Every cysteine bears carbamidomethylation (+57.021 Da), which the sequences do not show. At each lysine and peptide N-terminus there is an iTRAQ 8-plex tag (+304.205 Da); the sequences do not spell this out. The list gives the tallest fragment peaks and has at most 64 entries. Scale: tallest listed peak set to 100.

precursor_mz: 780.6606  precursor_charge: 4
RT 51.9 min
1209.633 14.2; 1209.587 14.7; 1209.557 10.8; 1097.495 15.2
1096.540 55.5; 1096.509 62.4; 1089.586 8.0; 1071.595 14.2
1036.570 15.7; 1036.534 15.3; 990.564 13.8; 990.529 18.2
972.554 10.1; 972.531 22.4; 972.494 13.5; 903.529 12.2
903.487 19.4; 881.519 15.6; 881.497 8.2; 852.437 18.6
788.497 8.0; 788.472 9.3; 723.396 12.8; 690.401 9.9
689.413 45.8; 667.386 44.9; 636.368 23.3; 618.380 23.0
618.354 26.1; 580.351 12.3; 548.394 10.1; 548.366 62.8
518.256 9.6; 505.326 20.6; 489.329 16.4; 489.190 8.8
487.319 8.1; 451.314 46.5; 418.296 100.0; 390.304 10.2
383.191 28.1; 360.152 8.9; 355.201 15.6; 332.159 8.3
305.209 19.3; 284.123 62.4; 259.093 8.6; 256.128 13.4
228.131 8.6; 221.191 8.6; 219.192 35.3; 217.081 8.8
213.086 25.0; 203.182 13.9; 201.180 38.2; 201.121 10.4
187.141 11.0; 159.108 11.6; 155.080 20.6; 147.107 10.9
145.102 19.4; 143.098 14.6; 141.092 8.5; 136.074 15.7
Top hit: ISMSEEDLLNAPGEVYSVTLSEK
Certainty: confident
Competing matches: n/a
Modifications: only the fixed ones
Intensity explained: 41%
Backbone bonds with an ion: 11 of 22
Observed mass: 3118.613 Da
Order not shown by the fragments: E6-D7, L9-V18, T19-L20
Fragment assignments: imm(Y) (136.074), internal PGE (284.123), intact tag (305.209), internal PGEV (383.191), a(1) (390.304), b(1) (418.296), y(1) (451.314), b(2)-18 (487.319), b(2) (505.326), y(2) (580.351), b(3)-18 (618.354), b(3) (636.368), y(3) (667.386), b(4) (723.396), b(5) (852.437), y(5) (881.519), b(7) (1096.509), b(8) (1209.587)

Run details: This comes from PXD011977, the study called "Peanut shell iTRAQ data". Origin (species): Arachis hypogaea. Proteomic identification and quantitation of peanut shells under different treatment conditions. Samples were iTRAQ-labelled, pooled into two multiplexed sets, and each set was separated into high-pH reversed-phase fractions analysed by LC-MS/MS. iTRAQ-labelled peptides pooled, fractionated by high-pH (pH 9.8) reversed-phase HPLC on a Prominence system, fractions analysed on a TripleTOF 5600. Sample details: run type: fraction series; material: shell; extract: high-pH reversed-phase peptide fraction; itraq channels: mixed treatment conditions. The proteins were cleaved with trypsin. Note that the instrument was TripleTOF 5600.